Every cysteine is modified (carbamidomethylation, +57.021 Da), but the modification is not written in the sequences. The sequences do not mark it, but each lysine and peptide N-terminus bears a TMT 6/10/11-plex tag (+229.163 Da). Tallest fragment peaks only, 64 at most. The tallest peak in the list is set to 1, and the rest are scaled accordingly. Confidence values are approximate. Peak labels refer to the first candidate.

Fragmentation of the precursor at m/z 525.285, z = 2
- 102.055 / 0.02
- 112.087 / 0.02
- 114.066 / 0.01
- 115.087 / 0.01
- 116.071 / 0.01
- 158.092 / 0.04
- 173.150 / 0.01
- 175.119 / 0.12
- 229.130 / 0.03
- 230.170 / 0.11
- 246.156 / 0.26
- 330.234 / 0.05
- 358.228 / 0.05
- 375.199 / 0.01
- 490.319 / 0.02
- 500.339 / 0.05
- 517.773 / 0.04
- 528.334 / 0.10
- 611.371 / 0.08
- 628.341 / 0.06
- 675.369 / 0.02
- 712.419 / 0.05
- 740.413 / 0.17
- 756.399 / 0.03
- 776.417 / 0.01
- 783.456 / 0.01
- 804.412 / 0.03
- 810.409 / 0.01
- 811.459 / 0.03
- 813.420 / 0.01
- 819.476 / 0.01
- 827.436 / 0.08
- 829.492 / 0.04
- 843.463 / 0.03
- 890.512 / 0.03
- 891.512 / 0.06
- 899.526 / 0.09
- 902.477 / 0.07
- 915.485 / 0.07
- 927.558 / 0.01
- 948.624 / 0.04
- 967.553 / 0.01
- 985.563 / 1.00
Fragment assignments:
175.119,y1 +R
246.156,y2 +A
375.199,y3 +E
358.228,b1 +Q
528.334,b3 +GL
675.369,b4 +M(+15.99)
804.412,b5 +E
158.092,y1-17
229.130,y2-17
628.341,y6-64
611.371,b4-64
740.413,b5-64
330.234,a1
500.339,a3
776.417,a5
102.055,immonium E
112.087,immonium R-17
230.170,intact tag
Peptide: QGLM(+15.99)EAR
Est. probability: 0.99
Modifications: oxidation on M4 | Elemental formula: C40[13C]4H77N12[15N]O14S | Theoretical neutral mass: 1048.5538 Da | Intensity explained: 41% | Bonds covered: 5 of 6 | Residues whose order the peaks leave open: G2-L3

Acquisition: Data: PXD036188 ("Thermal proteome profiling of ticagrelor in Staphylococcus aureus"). Species sampled: Staphylococcus aureus. Experimental condition: tmt mix: ticagrelor doses and temperatures (2D thermal proteome profiling). Proteins were digested with trypsin. Data acquired on Q Exactive.